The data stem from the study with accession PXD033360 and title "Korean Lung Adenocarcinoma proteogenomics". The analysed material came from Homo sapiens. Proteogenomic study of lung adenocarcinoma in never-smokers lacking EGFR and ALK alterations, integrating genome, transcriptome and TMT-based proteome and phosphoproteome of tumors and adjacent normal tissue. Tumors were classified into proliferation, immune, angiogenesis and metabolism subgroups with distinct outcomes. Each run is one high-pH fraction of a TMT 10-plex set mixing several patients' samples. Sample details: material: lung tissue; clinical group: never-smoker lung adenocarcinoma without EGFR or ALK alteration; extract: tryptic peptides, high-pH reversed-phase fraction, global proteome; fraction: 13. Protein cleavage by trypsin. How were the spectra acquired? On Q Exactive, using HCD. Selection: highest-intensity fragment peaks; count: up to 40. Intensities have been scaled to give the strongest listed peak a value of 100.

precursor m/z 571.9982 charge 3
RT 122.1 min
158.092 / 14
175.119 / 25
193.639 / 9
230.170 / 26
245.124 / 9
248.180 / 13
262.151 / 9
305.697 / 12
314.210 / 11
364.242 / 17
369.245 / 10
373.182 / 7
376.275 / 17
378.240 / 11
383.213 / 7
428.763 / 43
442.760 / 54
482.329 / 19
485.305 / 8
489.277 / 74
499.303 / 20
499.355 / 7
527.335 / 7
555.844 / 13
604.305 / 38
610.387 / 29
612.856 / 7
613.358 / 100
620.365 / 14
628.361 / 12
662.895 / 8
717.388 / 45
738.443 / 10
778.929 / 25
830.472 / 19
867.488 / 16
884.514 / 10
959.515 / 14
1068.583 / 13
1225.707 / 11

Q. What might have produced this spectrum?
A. [+229.1629]-RLQQEILDVQSR (confident, 99%)

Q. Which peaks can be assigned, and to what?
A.
m/z 158.09: y(1)-17
m/z 175.12: y(1)
m/z 193.64: b(1)^2
m/z 230.17: cleaved tag
m/z 245.12: y(2)-17
m/z 262.15: y(2)
m/z 305.70: b(3)-17^2
m/z 314.21: b(3)^2
m/z 373.18: y(3)-17
m/z 378.24: b(4)^2
m/z 442.76: b(5)^2
m/z 482.33: b(2)-17
m/z 489.28: y(4)
m/z 499.30: b(6)^2
m/z 499.36: b(2)
m/z 555.84: b(7)^2
m/z 604.31: y(5)
m/z 610.39: b(3)-17
m/z 613.36: b(8)^2
m/z 662.90: b(9)^2
m/z 717.39: y(6)
m/z 738.44: b(4)-17
m/z 830.47: y(7)
m/z 867.49: b(5)-17
m/z 884.51: b(5)
m/z 959.52: y(8)
m/z 1225.71: b(8)

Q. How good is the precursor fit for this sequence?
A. The theoretical value, m/z 571.9985, yields a relative error of -0.5 ppm.

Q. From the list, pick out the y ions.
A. y1, y2, y4, y5, y6, y7 and y8.

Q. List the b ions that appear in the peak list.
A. b1, b2, b3, b4, b5, b6, b7, b8 and b9.